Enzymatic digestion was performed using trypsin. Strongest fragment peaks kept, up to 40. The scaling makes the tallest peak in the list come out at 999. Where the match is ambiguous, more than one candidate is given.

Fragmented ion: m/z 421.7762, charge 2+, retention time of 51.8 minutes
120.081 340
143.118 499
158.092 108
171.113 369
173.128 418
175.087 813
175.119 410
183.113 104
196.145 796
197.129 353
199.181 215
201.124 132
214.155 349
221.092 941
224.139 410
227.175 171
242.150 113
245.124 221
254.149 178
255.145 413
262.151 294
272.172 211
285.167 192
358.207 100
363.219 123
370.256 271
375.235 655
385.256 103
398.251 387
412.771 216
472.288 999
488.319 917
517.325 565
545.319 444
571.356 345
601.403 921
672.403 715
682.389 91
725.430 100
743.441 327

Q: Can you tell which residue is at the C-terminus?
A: Arginine, R.

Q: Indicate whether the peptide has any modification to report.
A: No, nothing to report.

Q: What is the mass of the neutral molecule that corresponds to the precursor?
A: 841.538 Da, which is the difference m/z − 1.00728 multiplied by 2.

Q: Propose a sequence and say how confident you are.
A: QLIIISR
Confidence: 99%
Runners-up: none found

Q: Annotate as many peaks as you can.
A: y5 = 601.40, y4 = 488.32, y3 = 375.24, b2-H2O = 224.14, y1 = 175.12, a2 = 214.16, y2 = 262.15, y2-NH3 = 245.12, precursor-H2O 2+ = 412.77, b2 = 242.15, y1-NH3 = 158.09, y3-NH3 = 358.21
Probable second peptide in the scan: VATVSLPR (2+, m/z 421.76): b2 = 171.11, y2 = 272.17, y3 = 385.26, y4 = 472.29, y5 = 571.36, y6 = 672.40, y7 = 743.44